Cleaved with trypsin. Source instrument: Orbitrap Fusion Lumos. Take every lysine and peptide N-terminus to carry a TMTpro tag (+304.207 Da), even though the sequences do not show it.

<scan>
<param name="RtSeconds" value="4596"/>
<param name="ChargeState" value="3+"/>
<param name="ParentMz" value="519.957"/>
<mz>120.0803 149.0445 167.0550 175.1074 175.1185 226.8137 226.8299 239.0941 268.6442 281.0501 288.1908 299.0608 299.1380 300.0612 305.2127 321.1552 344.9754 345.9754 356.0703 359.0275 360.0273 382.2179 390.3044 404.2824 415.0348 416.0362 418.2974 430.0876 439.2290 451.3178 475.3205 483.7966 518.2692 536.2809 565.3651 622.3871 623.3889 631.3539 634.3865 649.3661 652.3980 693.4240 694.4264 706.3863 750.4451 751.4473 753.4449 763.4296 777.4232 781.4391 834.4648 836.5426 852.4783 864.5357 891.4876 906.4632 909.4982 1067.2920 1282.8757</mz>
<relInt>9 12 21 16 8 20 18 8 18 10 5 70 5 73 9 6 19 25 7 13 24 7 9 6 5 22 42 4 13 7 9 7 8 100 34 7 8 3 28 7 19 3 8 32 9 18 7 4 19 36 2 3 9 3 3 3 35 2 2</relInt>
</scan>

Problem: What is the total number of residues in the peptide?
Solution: It contains 11 residues.

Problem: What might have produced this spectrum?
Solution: LFSEAGLPTYR 99%

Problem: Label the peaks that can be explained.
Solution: 120.0803 is immonium F, 175.1185 is y1, 268.6442 is y4^2, 305.2127 is whole tag, 321.1552 is y2-NH3, 390.3044 is a1, 418.2974 is b1, 439.2290 is y3, 518.2692 is y4-H2O, 536.2809 is y4, 565.3651 is b2, 631.3539 is y5-H2O, 634.3865 is b3-H2O, 649.3661 is y5, 652.3980 is b3, 706.3863 is y6, 753.4449 is a4, 763.4296 is b4-H2O, 777.4232 is y7, 781.4391 is b4, 834.4648 is b5-H2O, 852.4783 is b5, 891.4876 is b6-H2O, 906.4632 is y8, 909.4982 is b6

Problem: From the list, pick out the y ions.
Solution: y1, y3, y4, y5, y6, y7 and y8.

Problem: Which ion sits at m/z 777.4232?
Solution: m/z 777.4232 represents y7, namely the last 7 residues (AGLPTYR), charge 1+.

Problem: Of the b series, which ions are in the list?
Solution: b1, b2, b3, b4, b5 and b6.

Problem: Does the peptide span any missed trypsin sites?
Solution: It has none.